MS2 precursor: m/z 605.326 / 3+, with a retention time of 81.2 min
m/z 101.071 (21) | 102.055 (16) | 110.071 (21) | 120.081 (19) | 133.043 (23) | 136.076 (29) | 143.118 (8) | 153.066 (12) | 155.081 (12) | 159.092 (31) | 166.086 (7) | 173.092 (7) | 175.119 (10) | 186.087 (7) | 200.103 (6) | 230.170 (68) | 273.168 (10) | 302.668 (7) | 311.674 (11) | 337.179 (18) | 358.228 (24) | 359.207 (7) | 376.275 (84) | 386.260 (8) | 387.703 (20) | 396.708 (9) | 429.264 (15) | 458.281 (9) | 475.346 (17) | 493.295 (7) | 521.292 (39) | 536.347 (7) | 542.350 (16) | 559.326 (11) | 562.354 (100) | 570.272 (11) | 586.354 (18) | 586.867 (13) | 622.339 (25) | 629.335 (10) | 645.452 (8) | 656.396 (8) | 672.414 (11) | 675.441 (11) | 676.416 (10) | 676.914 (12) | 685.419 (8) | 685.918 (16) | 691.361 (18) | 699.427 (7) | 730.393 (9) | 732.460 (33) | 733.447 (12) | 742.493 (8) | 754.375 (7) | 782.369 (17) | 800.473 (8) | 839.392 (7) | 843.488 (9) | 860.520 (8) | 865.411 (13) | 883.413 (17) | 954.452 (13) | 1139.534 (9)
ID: [+229.1629]-GAYTC[+57.0215]TAQGIWK[+229.1629]
Est. probability: 0.99
Mods: a TMT 6/10/11-plex tag on the N-terminus, carbamidomethylation on C5 and a TMT 6/10/11-plex tag on K12 | Share of listed intensity explained: 59% | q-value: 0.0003 | Residues whose order the peaks leave open: G1-A2
Fragment annotation:
m/z 101.071 (21) "Q immonium" | 102.055 (16) "none" | 110.071 (21) "none" | 120.081 (19) "none" | 133.043 (23) "C(cam) immonium" | 136.076 (29) "Y immonium" | 143.118 (8) "none" | 153.066 (12) "none" | 155.081 (12) "internal-TA-H2O" | 159.092 (31) "W immonium" | 166.086 (7) "none" | 173.092 (7) "internal-TA" | 175.119 (10) "none" | 186.087 (7) "internal-QG" | 200.103 (6) "internal-AQ" | 230.170 (68) "cleaved tag" | 273.168 (10) "y(2)-NH3^2" | 302.668 (7) "none" | 311.674 (11) "none" | 337.179 (18) "none" | 358.228 (24) "b(2)" | 359.207 (7) "none" | 376.275 (84) "y(1)" | 386.260 (8) "none" | 387.703 (20) "none" | 396.708 (9) "none" | 429.264 (15) "none" | 458.281 (9) "none" | 475.346 (17) "none" | 493.295 (7) "a(3)" | 521.292 (39) "b(3)" | 536.347 (7) "none" | 542.350 (16) "none" | 559.326 (11) "none" | 562.354 (100) "y(2)" | 570.272 (11) "none" | 586.354 (18) "none" | 586.867 (13) "none" | 622.339 (25) "b(4)" | 629.335 (10) "none" | 645.452 (8) "none" | 656.396 (8) "none" | 672.414 (11) "none" | 675.441 (11) "y(3)" | 676.416 (10) "none" | 676.914 (12) "none" | 685.419 (8) "none" | 685.918 (16) "none" | 691.361 (18) "none" | 699.427 (7) "none" | 730.393 (9) "none" | 732.460 (33) "y(4)" | 733.447 (12) "none" | 742.493 (8) "none" | 754.375 (7) "a(5)" | 782.369 (17) "b(5)" | 800.473 (8) "none" | 839.392 (7) "none" | 843.488 (9) "y(5)-NH3" | 860.520 (8) "y(5)" | 865.411 (13) "b(6)-H2O" | 883.413 (17) "b(6)" | 954.452 (13) "b(7)" | 1139.534 (9) "b(9)"

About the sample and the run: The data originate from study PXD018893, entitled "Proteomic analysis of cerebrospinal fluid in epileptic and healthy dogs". The analysed material came from Canis lupus familiaris. Sample conditions: material: cerebrospinal fluid. The peptides result from digestion with trypsin. Measured on Q Exactive Plus.